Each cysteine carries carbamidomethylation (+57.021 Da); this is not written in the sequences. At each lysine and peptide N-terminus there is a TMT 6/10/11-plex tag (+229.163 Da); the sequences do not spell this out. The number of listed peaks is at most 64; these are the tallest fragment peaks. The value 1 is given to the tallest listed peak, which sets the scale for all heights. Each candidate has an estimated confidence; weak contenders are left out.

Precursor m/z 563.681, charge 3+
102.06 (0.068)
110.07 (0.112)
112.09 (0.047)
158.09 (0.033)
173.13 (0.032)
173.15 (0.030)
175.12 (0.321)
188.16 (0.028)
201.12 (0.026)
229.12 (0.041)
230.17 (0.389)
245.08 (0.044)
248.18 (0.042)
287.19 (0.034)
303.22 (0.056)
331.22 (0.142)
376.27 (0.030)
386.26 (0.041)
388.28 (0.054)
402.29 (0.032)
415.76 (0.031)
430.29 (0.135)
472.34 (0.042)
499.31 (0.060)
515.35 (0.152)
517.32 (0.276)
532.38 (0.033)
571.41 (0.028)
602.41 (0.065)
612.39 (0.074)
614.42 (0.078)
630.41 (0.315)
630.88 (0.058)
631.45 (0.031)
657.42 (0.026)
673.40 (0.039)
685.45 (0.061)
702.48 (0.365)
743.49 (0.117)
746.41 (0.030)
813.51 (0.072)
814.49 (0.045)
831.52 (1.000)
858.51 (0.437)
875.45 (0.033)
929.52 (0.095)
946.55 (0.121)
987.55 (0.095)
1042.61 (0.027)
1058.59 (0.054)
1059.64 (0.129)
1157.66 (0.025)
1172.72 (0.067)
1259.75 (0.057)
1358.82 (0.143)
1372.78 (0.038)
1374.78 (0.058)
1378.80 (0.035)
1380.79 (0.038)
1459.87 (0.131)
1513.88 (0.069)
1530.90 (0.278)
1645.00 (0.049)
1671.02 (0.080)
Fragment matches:
- 175.12: y1 +R
- 532.38: y2 +K
- 631.45: y3 +V
- 702.48: y4 +A
- 831.52: y5 +E
- 946.55: y6 +D
- 1059.64: y7 +I
- 1172.72: y8 +I
- 1259.75: y9 +S
- 1358.82: y10 +V
- 331.22: b1 +T
- 430.29: b2 +V
- 517.32: b3 +S
- 630.41: b4 +I
- 743.49: b5 +I
- 858.51: b6 +D
- 987.55: b7 +E
- 1058.59: b8 +A
- 1157.66: b9 +V
- 158.09: y1-NH3
- 515.35: y2-NH3
- 614.42: y3-NH3
- 685.45: y4-NH3
- 813.51: y5-H2O
- 814.49: y5-NH3
- 929.52: y6-NH3
- 1042.61: y7-NH3
- 499.31: b3-H2O
- 612.39: b4-H2O
- 303.22: a1
- 402.29: a2
- 602.41: a4
- 173.13: SI-CO internal
- 201.12: SI internal
- 229.12: ID internal
- 245.08: DE internal
- 657.42: EAVK internal
- 102.06: imm. E
- 112.09: imm. R-NH3
- 230.17: whole tag
Suggested sequence: TVSIIDEAVKR (secure, 99%)
Mods: only the fixed ones; Chemical formula: C69[13C]8H135N17[15N]2O22; Calculated monoisotopic mass: 1688.0238 Da; Explained intensity: 79%; Backbone bonds with an ion: 10 of 10; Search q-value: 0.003; Measured neutral mass: 1688.021 Da; Cleavage: one end was not made by the enzyme

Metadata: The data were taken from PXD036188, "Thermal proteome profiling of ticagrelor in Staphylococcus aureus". This one is from Staphylococcus aureus. Two-dimensional thermal proteome profiling (temperature and ticagrelor concentration) was used to find proteins whose stability or abundance changes when Staphylococcus aureus lysate or live cells are exposed to the antiplatelet drug ticagrelor. This was part of a study of drug combinations in Gram-positive bacteria, where ticagrelor synergised with cationic antibiotics. The sample: tmt mix: ticagrelor doses and temperatures (2D thermal proteome profiling). The proteins were cleaved with trypsin. The measurements were made on Q Exactive.